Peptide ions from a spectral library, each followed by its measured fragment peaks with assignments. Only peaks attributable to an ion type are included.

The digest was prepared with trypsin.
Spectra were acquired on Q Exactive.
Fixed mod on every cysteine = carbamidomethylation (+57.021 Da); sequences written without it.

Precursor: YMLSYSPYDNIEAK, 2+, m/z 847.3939
<peaks>
- 1286.584 / 100 "y11"
- 1199.541 / 71 "y10"
- 1036.492 / 269 "y9"
- 949.466 / 410 "y8"
- 932.430 / 33 "y8-NH3"
- 931.440 / 28 "y8-H2O"
- 852.402 / 29 "y7"
- 732.318 / 24 "internal PYDNIE"
- 689.340 / 75 "y6"
- 603.277 / 148 "internal PYDNI"
- 574.320 / 138 "y5"
- 490.193 / 206 "internal PYDN"
- 477.217 / 63 "b4-H2O"
- 463.179 / 33 "internal SPYD"
- 460.277 / 40 "y4"
- 376.151 / 195 "internal PYD"
- 347.191 / 48 "y3"
- 343.160 / 27 "internal DNI"
- 338.134 / 24 "internal SYS"
- 332.163 / 27 "internal MLS"
- 329.182 / 111 "y3-H2O"
- 314.154 / 36 "internal MLS-H2O"
- 295.111 / 472 "b2"
- 267.116 / 999 "a2"
- 261.123 / 61 "internal PY"
- 251.102 / 126 "internal SY"
- 245.132 / 27 "internal ML"
- 233.128 / 71 "internal PY-CO"
- 228.135 / 25 "internal NI"
- 223.107 / 60 "internal SY-CO"
- 218.150 / 82 "y2"
- 217.137 / 71 "internal ML-CO"
- 201.124 / 131 "y2-NH3"
- 200.139 / 48 "y2-H2O"
- 147.112 / 75 "y1"
- 136.076 / 774 "immonium Y"
- 130.086 / 29 "y1-NH3"
- 129.102 / 61 "y1-H2O"
- 104.052 / 48 "immonium M"
</peaks>
Estimated confidence: confident

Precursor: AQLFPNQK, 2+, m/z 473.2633
<peaks>
- 746.417 / 30 "y6"
- 633.338 / 85 "y5"
- 486.267 / 324 "y4"
- 469.242 / 53 "y4-NH3"
- 372.192 / 92 "y3-NH3"
- 340.163 / 92 "internal PNQ"
- 275.172 / 44 "y2"
- 258.145 / 49 "y2-NH3"
- 200.104 / 290 "b2"
- 183.077 / 141 "b2-NH3"
- 172.109 / 40 "a2"
- 147.113 / 291 "y1"
- 130.087 / 222 "y1-NH3"
- 129.103 / 999 "y1-H2O"
- 120.081 / 81 "immonium F"
- 101.070 / 169 "immonium Q"
</peaks>
Estimated confidence: confident

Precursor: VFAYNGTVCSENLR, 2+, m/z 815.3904
<peaks>
- 1383.637 / 192 "y12"
- 1366.590 / 52 "y12-NH3"
- 1312.604 / 214 "y11"
- 1295.566 / 75 "y11-NH3"
- 1149.529 / 782 "y10"
- 1132.507 / 183 "y10-NH3"
- 1035.491 / 697 "y9"
- 1017.474 / 51 "y9-H2O"
- 978.464 / 215 "y8"
- 877.423 / 420 "y7"
- 778.353 / 607 "y6"
- 761.333 / 45 "y6-NH3"
- 618.319 / 176 "y5"
- 531.292 / 44 "y4"
- 491.155 / 48 "internal CSEN"
- 402.248 / 94 "y3"
- 385.220 / 44 "y3-NH3"
- 382.174 / 22 "internal FAY"
- 318.182 / 376 "b3"
- 288.203 / 38 "y2"
- 278.114 / 81 "internal YN"
- 247.145 / 999 "b2"
- 235.108 / 78 "internal AY"
- 219.150 / 891 "a2"
- 219.114 / 92 "internal FA"
- 207.113 / 158 "internal AY-CO"
- 191.119 / 78 "internal FA-CO"
- 175.120 / 231 "y1"
- 158.093 / 29 "y1-NH3"
- 136.076 / 509 "immonium Y"
- 133.044 / 29 "immonium C(cam)"
</peaks>
Estimated confidence: confident